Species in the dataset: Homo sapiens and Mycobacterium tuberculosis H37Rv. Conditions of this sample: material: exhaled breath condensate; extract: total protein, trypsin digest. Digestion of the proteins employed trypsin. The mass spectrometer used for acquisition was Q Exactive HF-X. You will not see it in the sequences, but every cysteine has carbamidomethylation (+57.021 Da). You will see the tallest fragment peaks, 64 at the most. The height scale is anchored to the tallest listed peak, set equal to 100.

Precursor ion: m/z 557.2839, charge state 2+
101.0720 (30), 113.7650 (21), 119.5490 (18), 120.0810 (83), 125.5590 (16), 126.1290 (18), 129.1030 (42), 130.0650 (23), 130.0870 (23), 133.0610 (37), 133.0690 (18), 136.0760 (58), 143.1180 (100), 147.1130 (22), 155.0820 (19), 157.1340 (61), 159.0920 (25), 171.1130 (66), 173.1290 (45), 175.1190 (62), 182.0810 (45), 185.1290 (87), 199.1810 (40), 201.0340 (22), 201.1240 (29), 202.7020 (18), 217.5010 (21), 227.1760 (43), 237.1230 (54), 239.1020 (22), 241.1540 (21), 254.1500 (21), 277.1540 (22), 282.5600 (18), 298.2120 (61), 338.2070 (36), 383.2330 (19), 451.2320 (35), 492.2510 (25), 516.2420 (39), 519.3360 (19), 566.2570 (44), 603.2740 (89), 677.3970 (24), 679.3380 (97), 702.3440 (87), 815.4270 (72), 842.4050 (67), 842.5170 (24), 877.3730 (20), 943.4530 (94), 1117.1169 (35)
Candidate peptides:
1. AVTYIDFER - 99%
PTMs: none
Monoisotopic mass: 1112.5502 Da
Precursor error: +2.7 ppm
Bonds covered: 6 of 8
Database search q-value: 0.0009
Observed mass: 1112.553 Da
Stretches of unproven order: A1-V2, F7-E8
Fragment matches: 120.0810: immonium F; 136.0760: immonium Y; 143.1180: a2; 171.1130: b2; 175.1190: y1; 254.1500: b3-H2O; 451.2320: y3; 566.2570: y4; 679.3380: y5; 842.4050: y6; 943.4530: y7